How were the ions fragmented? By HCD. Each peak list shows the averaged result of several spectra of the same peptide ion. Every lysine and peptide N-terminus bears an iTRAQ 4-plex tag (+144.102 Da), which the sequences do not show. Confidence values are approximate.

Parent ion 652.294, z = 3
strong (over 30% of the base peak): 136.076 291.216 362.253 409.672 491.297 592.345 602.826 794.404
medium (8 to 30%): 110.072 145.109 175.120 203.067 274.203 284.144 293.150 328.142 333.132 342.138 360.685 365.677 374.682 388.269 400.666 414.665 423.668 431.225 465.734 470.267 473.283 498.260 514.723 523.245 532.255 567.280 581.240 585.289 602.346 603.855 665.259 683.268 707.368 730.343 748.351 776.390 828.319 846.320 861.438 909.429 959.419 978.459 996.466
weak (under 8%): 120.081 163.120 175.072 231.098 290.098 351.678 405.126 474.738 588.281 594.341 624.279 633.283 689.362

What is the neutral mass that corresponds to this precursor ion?
It is 1953.860 Da, since (m/z − 1.00728) × 3 gives that value.

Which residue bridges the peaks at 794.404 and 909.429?
The interval measures 115.025 and matches aspartate (D), residue mass 115.027.

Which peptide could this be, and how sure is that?
FS[Phospho]HSYLSDSDTEAK - 0.99

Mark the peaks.
immonium H at 110.072, immonium F at 120.081, immonium Y at 136.076, cleaved tag at 145.109, internal SD-CO at 175.072, internal SD at 203.067, internal TE at 231.098, internal SDS at 290.098, y1 at 291.216, b4-H3PO4++ at 293.150, b4-H2O++ at 333.132, b4++ at 342.138, y2 at 362.253, b5-H3PO4++ at 374.682, internal SDSD at 405.126, b5-H2O++ at 414.665, b5++ at 423.668, b6-H3PO4++ at 431.225, y3-H2O at 473.283, b7-H3PO4++ at 474.738, y3 at 491.297, b3-H3PO4 at 498.260, b7-H2O++ at 514.723, b8-H3PO4++ at 532.255, b8++ at 581.240, b4-H3PO4 at 585.289, y4 at 592.345, b10-H3PO4++ at 633.283, b4-H2O at 665.259, b4 at 683.268, y5-H2O at 689.362, y5 at 707.368, b5-H3PO4 at 748.351, y6-H2O at 776.390, y6 at 794.404, b5-H2O at 828.319, b5 at 846.320, b6-H3PO4 at 861.438, y7 at 909.429, b6 at 959.419, y8-H2O at 978.459, y8 at 996.466

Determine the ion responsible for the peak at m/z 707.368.
m/z 707.368 is assigned as y5, that is, the last 5 residues (DTEAK), charge 1+.

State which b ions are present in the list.
b4, b5, b6 and b8.